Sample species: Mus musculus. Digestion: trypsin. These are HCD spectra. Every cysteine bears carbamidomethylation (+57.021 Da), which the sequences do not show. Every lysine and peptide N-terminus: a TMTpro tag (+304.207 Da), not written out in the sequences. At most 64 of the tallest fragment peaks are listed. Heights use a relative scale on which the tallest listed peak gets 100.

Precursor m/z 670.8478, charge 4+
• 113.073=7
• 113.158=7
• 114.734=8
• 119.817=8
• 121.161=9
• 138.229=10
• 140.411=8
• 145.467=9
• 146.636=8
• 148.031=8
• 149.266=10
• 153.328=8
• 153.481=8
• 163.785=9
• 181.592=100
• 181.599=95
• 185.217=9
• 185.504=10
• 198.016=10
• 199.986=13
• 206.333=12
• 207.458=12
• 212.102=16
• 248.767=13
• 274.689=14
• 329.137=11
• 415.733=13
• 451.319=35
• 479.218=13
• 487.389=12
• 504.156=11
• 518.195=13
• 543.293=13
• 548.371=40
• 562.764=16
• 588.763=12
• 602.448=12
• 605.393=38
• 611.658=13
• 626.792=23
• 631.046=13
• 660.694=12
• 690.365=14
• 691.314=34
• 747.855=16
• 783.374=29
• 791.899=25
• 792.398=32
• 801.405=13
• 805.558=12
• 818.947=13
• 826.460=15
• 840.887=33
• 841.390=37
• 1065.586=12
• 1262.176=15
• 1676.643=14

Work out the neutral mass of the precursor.
The m/z less the proton mass (1.00728), all multiplied by 4, is 2679.362 Da.

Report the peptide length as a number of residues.
Peptide length = 19 residues.

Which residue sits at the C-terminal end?
Lysine, K.

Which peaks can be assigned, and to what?
548.37 (y2); 605.39 (y3); 841.39 (b12++ isotope); 451.32 (y1); 691.31 (b9++); 840.89 (b12++); 792.40 (b12-H3PO4++ isotope); 783.37 (b11++); 791.90 (b12-H3PO4++); 626.79 (b8++); 562.76 (b7++); 747.86 (b10++); 690.37 (b3-H3PO4); 274.69 (y2++)

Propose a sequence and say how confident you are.
RCS(+79.97)PAPAQELADPNLAGPK
Match confidence: 99%
Next best: none found

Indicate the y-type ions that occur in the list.
y1, y2 and y3.

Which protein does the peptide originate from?
Unconventional myosin-XVIIIa (Myo18a, A0A4Y5WWJ7), residues 233 to 251.